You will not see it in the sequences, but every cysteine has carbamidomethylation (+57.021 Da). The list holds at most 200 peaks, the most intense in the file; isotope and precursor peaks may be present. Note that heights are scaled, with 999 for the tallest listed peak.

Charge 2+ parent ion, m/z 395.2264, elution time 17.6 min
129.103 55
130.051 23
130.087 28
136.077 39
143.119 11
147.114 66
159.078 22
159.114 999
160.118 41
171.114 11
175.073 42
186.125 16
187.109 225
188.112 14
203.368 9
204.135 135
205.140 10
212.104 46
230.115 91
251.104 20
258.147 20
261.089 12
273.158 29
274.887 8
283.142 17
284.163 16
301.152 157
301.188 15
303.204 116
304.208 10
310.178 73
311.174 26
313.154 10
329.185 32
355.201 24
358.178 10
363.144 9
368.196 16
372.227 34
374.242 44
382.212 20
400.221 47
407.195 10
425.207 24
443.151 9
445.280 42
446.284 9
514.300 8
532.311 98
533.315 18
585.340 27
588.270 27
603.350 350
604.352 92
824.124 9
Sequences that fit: {"SVASAAVGK": 0.99}
Modifications: none; Theoretical neutral mass: 788.4392 Da; Share of listed intensity explained: 83%; Cleavages seen: 7 of 8; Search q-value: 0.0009; Protein: Perilipin-4-like isoform X1 (LOC113502218, A0A7E5WFK9); Protein's organism: Trichoplusia ni; Precursor neutral mass: 788.438 Da; Residues whose order the peaks leave open: S1-V2
Peak annotations:
a2: 159.114
y7: 603.350
b2: 187.109
internal ASAA: 301.152
y2: 204.135
y3: 303.204
y6: 532.311
y7 isotope: 604.352
internal ASA: 230.115
y1: 147.114
y1-H2O: 129.103
internal ASA-H2O: 212.104
y4: 374.242
y5: 445.280
a2 isotope: 160.118
internal VASA: 329.185
y1-NH3: 130.087
y7-H2O: 585.340
internal AS: 159.078
b3: 258.147
y6 isotope: 533.315
y2-H2O: 186.125
b2 isotope: 188.112
internal VA: 171.114
internal VA-CO: 143.119
y2 isotope: 205.140
y3 isotope: 304.208
y5 isotope: 446.284
y6-H2O: 514.300

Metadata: This sample is of Trichoplusia ni origin. Conditions of this sample: strain: High Five cells; material: purified recombinant human UBR4/KCMF1/CALM1 complex with copurified insect proteins; extract: HisTrap affinity and size-exclusion purification. The digesting enzyme was trypsin. The peptide ions were fragmented by HCD; the mass spectrometer was Orbitrap Exploris 480.